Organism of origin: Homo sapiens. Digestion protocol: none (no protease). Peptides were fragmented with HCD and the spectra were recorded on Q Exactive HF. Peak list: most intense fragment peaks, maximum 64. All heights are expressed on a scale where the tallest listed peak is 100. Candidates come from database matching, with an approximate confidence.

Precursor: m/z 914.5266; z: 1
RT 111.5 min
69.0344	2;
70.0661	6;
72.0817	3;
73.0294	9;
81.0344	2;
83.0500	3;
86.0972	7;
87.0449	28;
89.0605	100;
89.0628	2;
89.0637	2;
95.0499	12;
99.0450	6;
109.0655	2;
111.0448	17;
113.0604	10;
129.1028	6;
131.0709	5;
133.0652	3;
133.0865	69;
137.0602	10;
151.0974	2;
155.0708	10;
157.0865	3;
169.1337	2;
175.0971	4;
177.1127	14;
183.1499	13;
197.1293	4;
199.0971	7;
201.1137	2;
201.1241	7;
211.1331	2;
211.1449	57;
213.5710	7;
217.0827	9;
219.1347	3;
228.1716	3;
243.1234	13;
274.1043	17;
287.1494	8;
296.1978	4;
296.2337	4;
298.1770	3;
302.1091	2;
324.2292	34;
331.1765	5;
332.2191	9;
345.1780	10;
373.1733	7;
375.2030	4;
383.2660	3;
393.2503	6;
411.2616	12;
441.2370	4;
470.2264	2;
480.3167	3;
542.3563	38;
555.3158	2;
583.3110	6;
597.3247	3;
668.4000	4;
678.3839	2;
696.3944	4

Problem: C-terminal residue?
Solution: Leucine or isoleucine (L/I).

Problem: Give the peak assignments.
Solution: 219.1347 [y2 +SL] | 332.2191 [y3 +I] | 542.3563 [y5 +PL] | 217.0827 [b2 +SE] | 274.1043 [b3 +G] | 373.1733 [b4 +V] | 470.2264 [b5 +P] | 583.3110 [b6 +L] | 696.3944 [b7 +I] | 201.1241 [y2-H2O] | 678.3839 [b7-H2O] | 345.1780 [a4] | 555.3158 [a6] | 668.4000 [a7] | 70.0661 [imm. P] | 72.0817 [imm. V] | 86.0972 [imm. L/I]

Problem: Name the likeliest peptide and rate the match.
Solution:
1. SEGVPLISL | 0.99

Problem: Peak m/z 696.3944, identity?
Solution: The ion b7 gives the peak at m/z 696.3944; it corresponds to the first 7 residues (SEGVPLI), charge 1+.